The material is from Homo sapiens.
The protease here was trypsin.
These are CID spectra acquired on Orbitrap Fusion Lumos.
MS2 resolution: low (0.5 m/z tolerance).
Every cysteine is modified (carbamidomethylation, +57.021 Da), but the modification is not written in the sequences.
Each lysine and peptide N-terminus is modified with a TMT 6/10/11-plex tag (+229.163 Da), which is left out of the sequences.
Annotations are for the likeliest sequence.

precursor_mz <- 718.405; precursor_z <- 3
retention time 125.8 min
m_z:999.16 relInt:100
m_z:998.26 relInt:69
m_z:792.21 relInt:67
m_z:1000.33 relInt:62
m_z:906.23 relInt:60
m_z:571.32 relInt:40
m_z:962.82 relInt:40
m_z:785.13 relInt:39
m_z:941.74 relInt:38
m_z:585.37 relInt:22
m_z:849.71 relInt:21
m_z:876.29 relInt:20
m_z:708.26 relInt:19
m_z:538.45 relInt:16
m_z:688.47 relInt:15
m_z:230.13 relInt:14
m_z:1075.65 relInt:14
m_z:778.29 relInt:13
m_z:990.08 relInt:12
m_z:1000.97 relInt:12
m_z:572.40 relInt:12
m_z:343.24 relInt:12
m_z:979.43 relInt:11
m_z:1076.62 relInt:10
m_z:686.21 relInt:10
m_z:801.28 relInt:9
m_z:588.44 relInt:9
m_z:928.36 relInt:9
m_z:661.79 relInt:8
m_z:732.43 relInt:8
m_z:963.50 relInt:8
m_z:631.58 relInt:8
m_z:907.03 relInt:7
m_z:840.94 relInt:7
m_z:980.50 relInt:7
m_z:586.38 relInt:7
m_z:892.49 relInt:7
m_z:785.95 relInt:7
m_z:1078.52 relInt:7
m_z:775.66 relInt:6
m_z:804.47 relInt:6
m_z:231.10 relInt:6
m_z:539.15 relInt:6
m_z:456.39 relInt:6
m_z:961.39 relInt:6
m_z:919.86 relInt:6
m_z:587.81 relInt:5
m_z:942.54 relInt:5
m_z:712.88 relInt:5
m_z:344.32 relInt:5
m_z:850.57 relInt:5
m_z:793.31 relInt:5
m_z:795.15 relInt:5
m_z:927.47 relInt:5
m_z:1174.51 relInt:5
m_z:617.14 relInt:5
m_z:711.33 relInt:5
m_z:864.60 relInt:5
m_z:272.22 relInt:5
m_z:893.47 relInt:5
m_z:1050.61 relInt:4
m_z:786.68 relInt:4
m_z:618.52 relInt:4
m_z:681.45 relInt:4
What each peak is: 272.22 y2 +PR; 571.32 y5 +PAM; 1075.65 y7 +FK; 538.45 y7^2+; 587.81 y8^2+ +V; 631.58 y9^2+ +S; 711.33 y10^2+ +C; 785.13 y11^2+ +F; 849.71 y12^2+ +E; 906.23 y13^2+ +L; 343.24 b1 +L; 456.39 b2 +L; 585.37 b3 +E; 732.43 b4 +F; 892.49 b5 +C; 979.43 b6 +S; 1078.52 b7 +V; 792.21 b9^2+ +FK; 876.29 b11^2+ +PA; 941.74 b12^2+ +M; 990.08 b13^2+ +P; 961.39 b6-H2O; 572.40 y5 M+1; 586.38 b3 M+1; 893.47 b5 M+1; 980.50 b6 M+1; 1076.62 y7 M+1
Interpretation: LLEFCSVFKPAMPR (confident)
Modified residues: only the fixed ones; Molecular formula: C94[13C]8H163N21[15N]2O23S2; Theoretical neutral mass: 2152.1943 Da; Bond coverage: 11 of 13; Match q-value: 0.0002; Organism: Homo sapiens; Order taken from the database: F8-K9, P10-A11